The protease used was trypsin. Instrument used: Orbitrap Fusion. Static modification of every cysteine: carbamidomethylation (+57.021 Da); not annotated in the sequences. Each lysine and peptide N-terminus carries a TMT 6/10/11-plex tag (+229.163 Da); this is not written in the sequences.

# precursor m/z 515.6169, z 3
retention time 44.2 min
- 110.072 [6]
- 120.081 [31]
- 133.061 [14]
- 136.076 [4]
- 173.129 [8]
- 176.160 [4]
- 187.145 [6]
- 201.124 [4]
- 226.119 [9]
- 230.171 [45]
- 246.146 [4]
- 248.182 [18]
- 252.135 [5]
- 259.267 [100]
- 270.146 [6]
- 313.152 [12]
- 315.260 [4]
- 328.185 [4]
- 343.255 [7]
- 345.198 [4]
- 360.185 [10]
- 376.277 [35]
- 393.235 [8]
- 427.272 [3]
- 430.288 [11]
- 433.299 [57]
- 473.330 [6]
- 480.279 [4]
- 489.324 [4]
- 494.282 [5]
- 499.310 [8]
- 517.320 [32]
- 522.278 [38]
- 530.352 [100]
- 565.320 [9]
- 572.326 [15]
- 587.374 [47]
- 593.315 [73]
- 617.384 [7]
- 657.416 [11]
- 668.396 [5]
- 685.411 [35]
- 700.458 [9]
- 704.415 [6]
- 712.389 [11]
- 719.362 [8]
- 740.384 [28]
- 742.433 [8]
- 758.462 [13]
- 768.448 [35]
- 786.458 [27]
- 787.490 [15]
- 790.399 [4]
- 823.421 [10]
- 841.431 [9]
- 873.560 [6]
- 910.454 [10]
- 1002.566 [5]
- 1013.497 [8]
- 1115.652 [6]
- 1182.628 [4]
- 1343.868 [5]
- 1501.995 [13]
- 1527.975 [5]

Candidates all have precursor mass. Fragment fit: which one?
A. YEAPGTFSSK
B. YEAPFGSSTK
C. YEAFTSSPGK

Option: C; peptide: YEAFTSSPGK. The b and y ion matches total 4 for A, 4 for B and 10 for C.

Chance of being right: 99%
Fragment ions:
- 376.277: y1
- 433.299: y2
- 530.352: y3
- 617.384: y4
- 704.415: y5
- 393.235: b1
- 522.278: b2
- 593.315: b3
- 740.384: b4
- 841.431: b5
- 823.421: b5-H2O
- 910.454: b6-H2O
- 494.282: a2
- 565.320: a3
- 712.389: a4
- 120.081: imm F
- 136.076: imm Y
- 230.171: intact tag